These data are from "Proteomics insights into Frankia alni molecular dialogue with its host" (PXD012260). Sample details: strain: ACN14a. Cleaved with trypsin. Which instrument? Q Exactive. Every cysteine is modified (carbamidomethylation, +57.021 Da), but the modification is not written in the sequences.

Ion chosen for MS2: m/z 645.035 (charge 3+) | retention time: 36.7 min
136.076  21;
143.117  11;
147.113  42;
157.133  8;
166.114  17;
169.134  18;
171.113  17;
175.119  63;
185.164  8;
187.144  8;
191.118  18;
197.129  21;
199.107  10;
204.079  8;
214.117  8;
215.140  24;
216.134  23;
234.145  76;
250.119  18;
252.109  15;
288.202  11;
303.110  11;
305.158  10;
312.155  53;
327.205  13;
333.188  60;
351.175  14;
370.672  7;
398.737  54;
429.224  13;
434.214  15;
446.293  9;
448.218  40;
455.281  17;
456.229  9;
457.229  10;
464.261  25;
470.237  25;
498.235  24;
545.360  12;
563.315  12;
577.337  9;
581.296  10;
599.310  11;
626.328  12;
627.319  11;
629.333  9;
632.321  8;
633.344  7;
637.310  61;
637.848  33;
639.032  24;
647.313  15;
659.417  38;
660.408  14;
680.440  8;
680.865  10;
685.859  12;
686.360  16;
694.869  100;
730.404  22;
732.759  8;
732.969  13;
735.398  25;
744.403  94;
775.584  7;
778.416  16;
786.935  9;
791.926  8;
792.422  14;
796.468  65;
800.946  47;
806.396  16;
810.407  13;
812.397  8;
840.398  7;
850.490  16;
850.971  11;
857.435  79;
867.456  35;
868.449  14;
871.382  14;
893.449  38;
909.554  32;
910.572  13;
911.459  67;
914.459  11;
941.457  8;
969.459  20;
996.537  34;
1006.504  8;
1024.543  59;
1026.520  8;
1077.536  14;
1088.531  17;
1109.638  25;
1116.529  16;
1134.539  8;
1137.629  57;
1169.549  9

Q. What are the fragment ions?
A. 694.869 (b13^2) | 744.403 (b14^2) | 234.145 (y2) | 911.459 (b9) | 796.468 (y7) | 1024.543 (b10) | 1137.629 (b11) | 398.737 (y7^2) | 800.946 (b15^2) | 147.113 (y1) | 893.449 (b9-18) | 637.848 (b12^2) | 909.554 (y8) | 464.261 (IHNV internal) | 1109.638 (a11) | 735.398 (b14-18^2) | 215.140 (a2) | 639.032 (precursor-18^3) | 216.134 (y2-18) | 455.281 (y8^2) | 686.360 (b13-17^2) | 252.109 (HN internal) | 351.175 (HNV internal) | 327.205 (NVI internal) | 810.407 (b8) | 685.859 (b13-18^2) | 599.310 (b5) | 456.229 (b9^2) | 446.293 (y4) | 629.333 (b12-17^2) | 214.117 (NV internal)

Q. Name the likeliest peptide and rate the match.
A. ELAREPGGTIIHNVIVSK
Confidence: 0.99
Probably co-isolated: NYRPQFYFR, charge 2, m/z 645.82; its peaks: 175.119 (y1) | 434.214 (b3) | 632.321 (y4) | 806.396 (b6) | 857.435 (y6) | 969.459 (b7) | 1116.529 (b8)